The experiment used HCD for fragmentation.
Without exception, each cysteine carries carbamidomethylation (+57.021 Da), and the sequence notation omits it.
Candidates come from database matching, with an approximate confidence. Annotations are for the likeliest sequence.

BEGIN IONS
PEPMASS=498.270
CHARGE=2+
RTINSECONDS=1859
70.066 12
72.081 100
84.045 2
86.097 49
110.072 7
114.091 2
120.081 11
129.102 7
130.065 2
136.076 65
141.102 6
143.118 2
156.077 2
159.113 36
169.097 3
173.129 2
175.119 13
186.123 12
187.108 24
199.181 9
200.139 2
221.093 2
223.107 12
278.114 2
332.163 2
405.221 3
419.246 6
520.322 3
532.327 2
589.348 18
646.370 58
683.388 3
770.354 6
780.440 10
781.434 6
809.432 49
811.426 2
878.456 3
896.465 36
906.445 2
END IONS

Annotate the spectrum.
y(1) 175.12, y(3) 419.25, y(4) 532.33, y(5) 589.35, y(6) 646.37, y(7) 809.43, y(7)++ 405.22, y(8) 896.47, b(2) 187.11, y(8)-H2O 878.46, b(2)-H2O 169.10, b(3)-H2O 332.16, a(2) 159.11, int(YG) 221.09, int(YGG) 278.11, immonium V 72.08, immonium L/I 86.10, immonium Y 136.08

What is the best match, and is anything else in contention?
VSYGGLLMR [99%]

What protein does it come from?
DNA-directed RNA polymerases I, II, and III subunit RPABC3 (POLR2H, P52434), residues 116 to 124.